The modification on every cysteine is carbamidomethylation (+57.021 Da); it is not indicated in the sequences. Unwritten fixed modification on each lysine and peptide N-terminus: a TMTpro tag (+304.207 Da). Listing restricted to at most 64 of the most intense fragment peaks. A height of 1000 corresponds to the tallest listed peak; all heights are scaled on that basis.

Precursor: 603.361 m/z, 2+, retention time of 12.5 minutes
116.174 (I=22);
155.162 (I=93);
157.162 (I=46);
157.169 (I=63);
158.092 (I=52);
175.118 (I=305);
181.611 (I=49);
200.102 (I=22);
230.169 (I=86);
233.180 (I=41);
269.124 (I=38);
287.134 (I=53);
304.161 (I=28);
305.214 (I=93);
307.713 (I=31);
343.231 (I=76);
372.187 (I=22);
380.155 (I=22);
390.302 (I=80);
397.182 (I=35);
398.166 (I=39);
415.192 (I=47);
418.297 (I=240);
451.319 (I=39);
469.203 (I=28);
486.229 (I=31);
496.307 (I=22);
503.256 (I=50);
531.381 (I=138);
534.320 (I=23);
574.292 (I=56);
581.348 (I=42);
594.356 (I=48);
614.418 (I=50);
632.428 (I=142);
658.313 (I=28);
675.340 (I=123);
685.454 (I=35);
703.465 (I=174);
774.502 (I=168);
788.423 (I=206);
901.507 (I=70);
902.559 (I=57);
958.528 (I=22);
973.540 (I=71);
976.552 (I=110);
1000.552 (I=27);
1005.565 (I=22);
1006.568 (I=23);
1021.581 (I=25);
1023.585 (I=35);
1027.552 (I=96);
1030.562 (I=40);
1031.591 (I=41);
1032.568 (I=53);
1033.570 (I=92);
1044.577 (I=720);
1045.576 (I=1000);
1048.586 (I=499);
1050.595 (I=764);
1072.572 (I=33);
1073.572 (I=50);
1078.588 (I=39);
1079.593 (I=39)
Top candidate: LITAAQER (99%)
Mods: only the fixed ones; Chemical formula: C46[13C]7H93N13[15N]2O16; Cleavages seen: 7 of 7; Protein: Vacuolar fusion protein MON1 homolog B (MON1B, Q7L1V2); Location: 284-291; Species: Homo sapiens; Measured neutral mass: 1204.707 Da; Order not shown by the fragments: none
Annotated peaks:
- y1-17, 158.092
- y1, 175.118
- y2-17, 287.134
- y2, 304.161
- cleaved tag, 305.214
- int TAAQ, 372.187
- a1, 390.302
- y3-17, 415.192
- b1, 418.297
- y4-17, 486.229
- y4, 503.256
- b2, 531.381
- y5, 574.292
- precursor-18^2, 594.356
- b3-18, 614.418
- b3, 632.428
- y6-17, 658.313
- y6, 675.340
- b4-18, 685.454
- b4, 703.465
- b5, 774.502
- y7, 788.423
- b6, 902.559

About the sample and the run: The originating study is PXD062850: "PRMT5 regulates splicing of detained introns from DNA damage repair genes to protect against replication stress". The sample under study is from Homo sapiens. Sample conditions: material: Merkel cell carcinoma cells. Enzymatic digestion was performed using trypsin. Tandem mass spectra were obtained on Orbitrap Eclipse by means of HCD fragmentation.